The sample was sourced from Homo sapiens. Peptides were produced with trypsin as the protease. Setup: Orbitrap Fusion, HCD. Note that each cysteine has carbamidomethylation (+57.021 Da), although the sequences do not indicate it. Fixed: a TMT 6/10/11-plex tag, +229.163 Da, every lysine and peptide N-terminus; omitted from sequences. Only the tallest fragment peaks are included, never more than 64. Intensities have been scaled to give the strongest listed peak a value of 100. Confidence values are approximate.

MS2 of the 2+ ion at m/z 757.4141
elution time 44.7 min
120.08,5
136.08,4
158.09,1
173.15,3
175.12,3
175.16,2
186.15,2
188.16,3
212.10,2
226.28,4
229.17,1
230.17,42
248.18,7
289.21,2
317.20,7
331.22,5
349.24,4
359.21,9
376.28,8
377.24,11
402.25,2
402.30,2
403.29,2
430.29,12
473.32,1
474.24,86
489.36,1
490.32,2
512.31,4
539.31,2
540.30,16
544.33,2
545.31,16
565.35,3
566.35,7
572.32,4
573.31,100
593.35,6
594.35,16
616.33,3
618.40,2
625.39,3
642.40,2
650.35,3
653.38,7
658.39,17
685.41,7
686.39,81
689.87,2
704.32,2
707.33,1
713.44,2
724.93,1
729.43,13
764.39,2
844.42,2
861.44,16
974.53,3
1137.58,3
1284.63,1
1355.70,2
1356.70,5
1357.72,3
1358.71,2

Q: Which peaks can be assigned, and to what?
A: {"376.28": "y1 +K", "490.32": "y2 +N", "650.35": "y3 +C", "764.39": "y4 +N", "861.44": "y5 +P", "974.53": "y6 +L", "1137.58": "y7 +Y", "377.24": "b1 +F", "540.30": "b2 +Y", "653.38": "b3 +L", "844.42": "y5-NH3", "349.24": "a1", "512.31": "a2", "625.39": "a3", "120.08": "immonium F", "136.08": "immonium Y", "230.17": "whole tag"}

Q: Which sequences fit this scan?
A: FYLPNCNK
Match confidence: almost certain, 99%

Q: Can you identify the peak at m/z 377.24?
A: m/z 377.24 is identified as b1, representing the first residue (F), charge 1+.

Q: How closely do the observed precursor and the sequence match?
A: Referenced to the computed m/z of 757.4155, the error is -1.9 ppm.